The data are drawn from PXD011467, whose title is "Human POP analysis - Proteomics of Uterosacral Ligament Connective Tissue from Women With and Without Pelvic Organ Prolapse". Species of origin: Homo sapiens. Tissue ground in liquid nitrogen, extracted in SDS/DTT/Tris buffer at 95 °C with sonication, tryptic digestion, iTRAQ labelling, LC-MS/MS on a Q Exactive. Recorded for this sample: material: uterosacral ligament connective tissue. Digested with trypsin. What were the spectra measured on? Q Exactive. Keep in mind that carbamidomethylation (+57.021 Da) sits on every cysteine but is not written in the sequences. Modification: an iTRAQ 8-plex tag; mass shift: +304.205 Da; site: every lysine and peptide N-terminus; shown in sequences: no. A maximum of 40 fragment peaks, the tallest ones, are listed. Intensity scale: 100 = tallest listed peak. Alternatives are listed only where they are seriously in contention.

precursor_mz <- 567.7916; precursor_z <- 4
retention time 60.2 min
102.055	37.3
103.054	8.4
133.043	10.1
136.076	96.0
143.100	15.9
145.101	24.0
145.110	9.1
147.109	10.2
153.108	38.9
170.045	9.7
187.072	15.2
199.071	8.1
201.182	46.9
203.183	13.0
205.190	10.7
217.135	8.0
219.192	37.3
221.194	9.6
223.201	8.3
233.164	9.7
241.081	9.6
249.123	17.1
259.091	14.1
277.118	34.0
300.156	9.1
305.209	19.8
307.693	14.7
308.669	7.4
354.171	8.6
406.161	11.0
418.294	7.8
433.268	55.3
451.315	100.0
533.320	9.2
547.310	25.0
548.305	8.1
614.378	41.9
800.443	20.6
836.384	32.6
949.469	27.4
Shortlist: {"QNCELFEQ(deam)LGEYK selected as M+1": "65%", "QNCELFEQLGEYK selected as M+2": "25%"}
Organism: Homo sapiens
Observed mass: 2267.137 Da (M+1 peak)
Fragment ions (best match): 102.055 -> immonium E | 133.043 -> immonium C(cam) | 136.076 -> immonium Y | 187.072 -> GE internal | 241.081 -> EQ(deam)-H2O internal | 249.123 -> FE-CO internal | 259.091 -> EQ(deam) internal | 277.118 -> FE internal | 300.156 -> Q(deam)LG internal | 305.209 -> tag ion | 307.693 -> y2^2+ | 406.161 -> FEQ(deam) internal | 433.268 -> b1 | 451.315 -> y1 | 547.310 -> b2 | 614.378 -> y2 | 800.443 -> y4 | 836.384 -> b4 | 949.469 -> b5